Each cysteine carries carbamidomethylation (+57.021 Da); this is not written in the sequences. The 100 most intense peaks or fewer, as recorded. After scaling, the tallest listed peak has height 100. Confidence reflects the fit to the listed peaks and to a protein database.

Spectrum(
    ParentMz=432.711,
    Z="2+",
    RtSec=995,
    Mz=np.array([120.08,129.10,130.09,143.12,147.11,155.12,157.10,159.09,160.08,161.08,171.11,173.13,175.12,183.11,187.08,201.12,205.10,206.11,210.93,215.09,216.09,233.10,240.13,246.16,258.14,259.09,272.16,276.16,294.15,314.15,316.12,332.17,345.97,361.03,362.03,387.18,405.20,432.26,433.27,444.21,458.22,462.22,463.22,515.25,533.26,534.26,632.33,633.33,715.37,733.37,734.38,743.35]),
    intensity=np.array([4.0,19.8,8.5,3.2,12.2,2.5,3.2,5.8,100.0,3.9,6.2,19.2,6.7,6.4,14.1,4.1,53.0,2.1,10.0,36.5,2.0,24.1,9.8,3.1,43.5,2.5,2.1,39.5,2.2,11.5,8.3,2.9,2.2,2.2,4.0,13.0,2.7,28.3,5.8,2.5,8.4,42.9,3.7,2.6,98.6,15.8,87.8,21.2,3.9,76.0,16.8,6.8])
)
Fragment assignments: 130.09 = y1-NH3+, 143.12 = internal VA-CO, 147.11 = y1+, 171.11 = internal VA, 173.13 = internal TV-CO, 183.11 = internal TV-H2O, 201.12 = internal TV, 205.10 = a2+, 206.11 = a2+ M+1, 215.09 = b2-H2O+, 216.09 = b2-H2O+ M+1, 233.10 = b2+, 259.09 = internal EE, 276.16 = y2+, 314.15 = b3-H2O+, 316.12 = internal GEE, 332.17 = b3+, 405.20 = y3+, 444.21 = y4-H2O+, 462.22 = y4+, 463.22 = y4+ M+1, 533.26 = y5+, 534.26 = y5+ M+1, 632.33 = y6+, 633.33 = y6+ M+1, 715.37 = y7-H2O+, 733.37 = y7+, 734.38 = y7+ M+1
Potential peptides:
- MTVAGEEK, 0.99
Modifications: none
Elemental formula: C35H61N9O14S
Share of listed intensity explained: 67%
Bond coverage: 7 of 7
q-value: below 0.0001
Protein: D-galactose 1-dehydrogenase, hypothetical (BruAb2_0292, Q579F8)
Location: 253-260
Species: Brucella abortus

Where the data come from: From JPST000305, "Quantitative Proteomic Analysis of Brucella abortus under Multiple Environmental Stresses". The sample was obtained from Brucella abortus. The sample: strain: 104-M; material: cells. Protease: trypsin. Recorded on Q Exactive.